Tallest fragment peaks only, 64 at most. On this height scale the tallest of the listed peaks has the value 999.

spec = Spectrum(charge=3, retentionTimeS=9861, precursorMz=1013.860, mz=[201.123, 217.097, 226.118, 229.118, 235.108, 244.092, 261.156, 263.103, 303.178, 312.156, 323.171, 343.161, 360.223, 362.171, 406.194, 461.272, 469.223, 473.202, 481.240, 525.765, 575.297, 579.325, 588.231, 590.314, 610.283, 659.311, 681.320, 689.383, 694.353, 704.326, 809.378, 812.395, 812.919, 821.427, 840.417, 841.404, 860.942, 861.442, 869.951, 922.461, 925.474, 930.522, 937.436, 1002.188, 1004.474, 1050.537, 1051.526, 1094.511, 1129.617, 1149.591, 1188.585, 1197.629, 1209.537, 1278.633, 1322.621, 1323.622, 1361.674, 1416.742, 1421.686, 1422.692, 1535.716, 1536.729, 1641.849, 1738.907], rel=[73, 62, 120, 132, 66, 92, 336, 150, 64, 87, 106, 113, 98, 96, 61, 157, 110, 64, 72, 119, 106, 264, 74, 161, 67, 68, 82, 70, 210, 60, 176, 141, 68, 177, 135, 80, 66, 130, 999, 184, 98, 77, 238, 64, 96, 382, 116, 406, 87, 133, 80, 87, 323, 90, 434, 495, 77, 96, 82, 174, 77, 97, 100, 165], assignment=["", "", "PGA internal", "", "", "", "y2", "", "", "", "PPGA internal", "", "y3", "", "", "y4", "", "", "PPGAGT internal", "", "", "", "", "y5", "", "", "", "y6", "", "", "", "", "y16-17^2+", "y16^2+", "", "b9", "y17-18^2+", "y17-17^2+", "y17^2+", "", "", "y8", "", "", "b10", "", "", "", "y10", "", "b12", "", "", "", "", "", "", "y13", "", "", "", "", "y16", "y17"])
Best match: GLVGEVDNGYIAIPPGAGTEAQQLVETVNK - 0.90
Mods: none; Elemental formula: C133H215N35O46; Share of listed intensity explained: 35%; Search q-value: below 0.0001; Neutral mass: 3038.558 Da; Residues whose order the peaks leave open: G1-G9, I11-A12, P15-A17, G18-E20, A21-Q22, Q23-L24, N29-K30

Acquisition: Sample: Chlorobaculum tepidum TLS. Proteins were cut into peptides with trypsin. Dissociation method: HCD.